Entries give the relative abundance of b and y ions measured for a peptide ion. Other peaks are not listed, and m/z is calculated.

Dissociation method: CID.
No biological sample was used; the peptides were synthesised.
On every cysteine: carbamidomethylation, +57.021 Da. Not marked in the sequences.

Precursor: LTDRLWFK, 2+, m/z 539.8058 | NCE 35
965.520  64 y7
932.499  999 b7
864.473  168 y6
785.430  875 b6
749.446  176 y5
599.351  131 b5
593.345  43 y4
486.267  98 b4
483.264  186 y7 2+
480.261  146 y3
466.753  79 b7 2+
432.740  50 y6 2+
393.219  28 b6 2+
375.227  300 y5 2+
330.166  27 b3
300.179  13 b5 2+
294.181  284 y2
215.139  31 b2

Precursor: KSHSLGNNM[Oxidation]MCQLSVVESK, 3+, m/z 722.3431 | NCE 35
1404.582  6 b12
1327.605  16 y11
1276.523  14 b11
1180.570  77 y10
1116.492  44 b10
1049.530  175 y9
1018.964  52 y18 2+
1009.958  169 b18 2+
985.452  22 b9
975.448  44 y17 2+
966.442  999 b17 2+
906.918  68 y16 2+
901.921  156 b16 2+
889.499  165 y8
863.402  62 y15 2+
852.387  155 b15 2+
838.417  41 b8
806.860  45 y14 2+
802.853  107 b14 2+
778.349  72 y13 2+
761.440  167 y7
759.337  233 b13 2+
702.794  179 b12 2+
664.306  81 y11 2+
648.356  312 y6
638.765  108 b11 2+
610.331  46 b6
590.789  129 y10 2+
561.324  114 y5
558.750  124 b10 2+
553.309  81 b5
525.268  48 y9 2+
493.230  118 b9 2+
462.256  115 y4
445.253  28 y8 2+
440.225  30 b4
419.712  20 b8 2+
381.224  22 y7 2+
363.187  51 y3
353.193  60 b3
281.166  14 y5 2+
277.158  20 b5 2+
234.145  155 y2
216.134  45 b2

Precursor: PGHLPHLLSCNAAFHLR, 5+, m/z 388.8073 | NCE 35
883.451  5 b16 2+
752.420  2 b7
714.405  2 y6
651.343  4 y11 2+
649.327  23 b12 2+
643.367  22 y5
639.336  7 b6
614.990  71 y16 3+
613.809  223 b11 2+
595.982  5 y15 3+
594.801  4 y10 2+
572.330  35 y4
556.787  160 b10 2+
550.296  11 y14 3+
538.259  107 y9 2+
512.602  49 y13 3+
505.922  22 b14 3+
502.277  29 b5
494.743  54 y8 2+
480.251  10 y12 3+
476.772  274 b9 2+
456.900  28 b13 3+
434.564  32 y11 3+
433.256  543 b8 2+
433.221  543 b12 3+
425.262  49 y3
414.727  999 y7 2+
409.541  248 b11 3+
405.224  17 b4
376.714  219 b7 2+
359.175  99 y9 3+
357.706  627 y6 2+
330.164  59 y8 3+
322.187  860 y5 2+
320.172  75 b6 2+
318.184  216 b9 3+
292.140  58 b3
289.173  195 b8 3+
288.203  44 y2
286.669  150 y4 2+
276.821  53 y7 3+
238.806  22 y6 3+
215.127  17 y5 3+
213.784  6 b6 3+
213.135  65 y3 2+
203.116  17 b4 2+
191.448  14 y4 3+
175.119  49 y1
155.081  6 b2
142.425  4 y3 3+